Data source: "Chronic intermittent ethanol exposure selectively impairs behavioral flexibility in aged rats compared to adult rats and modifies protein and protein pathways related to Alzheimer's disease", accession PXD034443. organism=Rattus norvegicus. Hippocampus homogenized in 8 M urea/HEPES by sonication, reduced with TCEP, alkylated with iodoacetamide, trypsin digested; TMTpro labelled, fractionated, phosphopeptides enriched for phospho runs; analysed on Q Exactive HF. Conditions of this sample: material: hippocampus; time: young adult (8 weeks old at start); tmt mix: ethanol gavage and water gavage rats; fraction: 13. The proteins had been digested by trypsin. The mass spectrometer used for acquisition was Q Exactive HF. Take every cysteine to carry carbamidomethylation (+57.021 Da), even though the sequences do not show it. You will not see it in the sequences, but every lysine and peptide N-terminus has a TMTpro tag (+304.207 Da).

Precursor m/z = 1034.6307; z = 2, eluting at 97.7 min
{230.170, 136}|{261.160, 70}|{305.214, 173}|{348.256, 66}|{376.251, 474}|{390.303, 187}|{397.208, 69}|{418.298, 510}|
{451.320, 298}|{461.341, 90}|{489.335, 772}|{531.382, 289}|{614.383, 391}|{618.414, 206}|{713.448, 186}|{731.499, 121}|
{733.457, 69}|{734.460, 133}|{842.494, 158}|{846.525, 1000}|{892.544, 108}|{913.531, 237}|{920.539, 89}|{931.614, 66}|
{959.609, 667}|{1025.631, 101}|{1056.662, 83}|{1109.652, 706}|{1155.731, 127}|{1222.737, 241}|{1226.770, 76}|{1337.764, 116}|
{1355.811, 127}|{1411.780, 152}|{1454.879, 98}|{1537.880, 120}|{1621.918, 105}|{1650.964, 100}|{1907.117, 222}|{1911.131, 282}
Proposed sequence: IISLDLPVAEVYK, 0.99
Elemental formula: C85[13C]14H164N16[15N]4O26; Theoretical neutral mass: 2067.2477 Da; Intensity explained: 70%; Bonds covered: 12 of 12; Taxon: Rattus norvegicus; Order not shown by the fragments: none
Interpreted peaks:
  846.525 b5
  1109.652 y7
  959.609 b6
  418.298 b1
  614.383 y2
  451.320 y1
  531.382 b2
  1222.737 y8
  913.531 y5
  618.414 b3
  390.303 a1
  713.448 y3
  305.214 tag ion
  842.494 y4
  1355.811 b10
  1155.731 b8
  731.499 b4
  1537.880 y11
  1337.764 y9
  1025.631 prec-H2O++
  1650.964 y12
  1454.879 b11
  1056.662 b7
  1226.770 b9
  397.208 internal PVAE
  931.614 a6